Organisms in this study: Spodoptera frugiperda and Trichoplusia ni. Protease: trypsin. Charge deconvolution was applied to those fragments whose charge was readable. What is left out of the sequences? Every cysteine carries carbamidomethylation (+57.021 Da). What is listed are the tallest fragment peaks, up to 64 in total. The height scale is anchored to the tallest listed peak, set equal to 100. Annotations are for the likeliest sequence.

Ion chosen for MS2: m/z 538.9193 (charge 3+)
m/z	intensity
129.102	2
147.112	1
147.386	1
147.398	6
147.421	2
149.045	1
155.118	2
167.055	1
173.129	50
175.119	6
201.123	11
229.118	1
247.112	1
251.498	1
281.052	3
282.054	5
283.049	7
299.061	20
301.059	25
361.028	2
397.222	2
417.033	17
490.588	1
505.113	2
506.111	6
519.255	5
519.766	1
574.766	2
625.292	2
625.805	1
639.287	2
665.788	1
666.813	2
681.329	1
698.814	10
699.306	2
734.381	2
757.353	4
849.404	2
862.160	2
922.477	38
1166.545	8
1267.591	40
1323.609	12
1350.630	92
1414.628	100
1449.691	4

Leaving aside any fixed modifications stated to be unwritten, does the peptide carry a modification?
Yes. What should be reported: oxidation on M3.

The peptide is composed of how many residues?
It contains 13 residues.

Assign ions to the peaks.
175.119  y1 +R
397.222  y6(2+)
922.477  y7 +E
519.255  y8(2+) +D
1166.545  y9 +E
1267.591  y10 +T
1414.628  y11 +M[Oxidation]
757.353  y12(2+) +V
201.123  b2 +TV
574.766  y9-H2O(2+)
625.292  y10-H2O(2+)
1350.630  y11-CH4SO
698.814  y11-H2O(2+)
699.306  y11-NH3(2+)
1449.691  y12-CH4SO
173.129  a2
247.112  int VM[Oxidation]

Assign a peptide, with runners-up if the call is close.
TVM[Oxidation]TEDERYEAVR, 99%

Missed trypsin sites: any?
1, located after R8.